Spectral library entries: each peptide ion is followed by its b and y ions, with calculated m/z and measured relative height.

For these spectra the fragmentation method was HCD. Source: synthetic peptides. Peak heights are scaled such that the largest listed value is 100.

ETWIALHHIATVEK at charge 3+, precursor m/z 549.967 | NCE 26
147.113 5 y1
231.098 7 b2
276.155 2 y2
399.229 5 y7++
417.177 3 b3
467.759 17 y8++
476.271 2 y4
524.301 18 y9++
530.261 1 b4
547.309 7 y5
559.819 100 y10++
616.362 55 y11++
637.338 1 b11++
660.393 4 y6
709.401 50 y12++
751.394 2 b13++
759.925 5 y13++
797.452 7 y7
934.510 2 y8

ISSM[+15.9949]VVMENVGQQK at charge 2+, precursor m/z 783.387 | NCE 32
147.113 9 y1
201.123 10 b2
275.171 12 y2
288.155 4 b3
403.230 4 y3
435.191 19 b4
460.251 52 y4
534.259 11 b5
559.320 22 y5
633.328 7 b6
639.813 2 y11++
673.363 31 y6
802.405 42 y7
933.446 100 y8
1032.514 93 y9
1106.522 3 b10
1131.583 39 y10
1278.618 4 y11
1365.650 4 y12
1452.682 3 y13

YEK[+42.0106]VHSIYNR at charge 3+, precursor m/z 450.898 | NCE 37
175.119 19 y1
289.162 8 y2
293.113 4 b2
395.204 44 y6++
444.738 5 y7++
452.225 31 y3
463.219 8 b3
529.791 12 y8++
565.309 29 y4
594.312 4 y9++
652.341 100 y5
789.400 73 y6
888.469 25 y7